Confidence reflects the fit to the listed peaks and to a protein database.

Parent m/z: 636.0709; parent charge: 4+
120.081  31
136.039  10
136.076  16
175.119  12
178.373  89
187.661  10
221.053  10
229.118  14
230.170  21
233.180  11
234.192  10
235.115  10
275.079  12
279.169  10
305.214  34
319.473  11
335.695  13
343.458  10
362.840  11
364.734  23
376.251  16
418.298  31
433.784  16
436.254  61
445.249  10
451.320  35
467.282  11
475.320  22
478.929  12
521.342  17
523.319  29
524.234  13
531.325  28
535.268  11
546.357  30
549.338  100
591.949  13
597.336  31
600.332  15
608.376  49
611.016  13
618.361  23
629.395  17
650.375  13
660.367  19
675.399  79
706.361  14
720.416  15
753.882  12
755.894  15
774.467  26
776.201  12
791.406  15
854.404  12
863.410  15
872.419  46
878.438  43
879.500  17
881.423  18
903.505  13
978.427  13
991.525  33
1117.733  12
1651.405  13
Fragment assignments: 175.12 y1, 531.33 y5, 660.37 y6, 791.41 y7, 878.44 y8, 991.53 y9, 376.25 b1, 475.32 b2, 546.36 b3, 675.40 b4, 774.47 b5, 903.51 b6, 445.25 internal ILSM, 305.21 tag ion
Top candidate: (tmtpro)-AVAEVEEMC(cam)NILSMEGVTVR (confidence 0.99)
Matched intensity: 27%
Cleavages seen: 12 of 19
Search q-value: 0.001
Protein: Glycine amidinotransferase, mitochondrial (Gatm, Q9D964)
Taxon: Mus musculus
Observed mass: 2540.254 Da
Residues whose order the peaks leave open: E7-I11, G16-V19

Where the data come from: Organism: Mus musculus. The proteins had been digested by trypsin. Spectra were acquired by HCD fragmentation; the instrument was Orbitrap Fusion Lumos.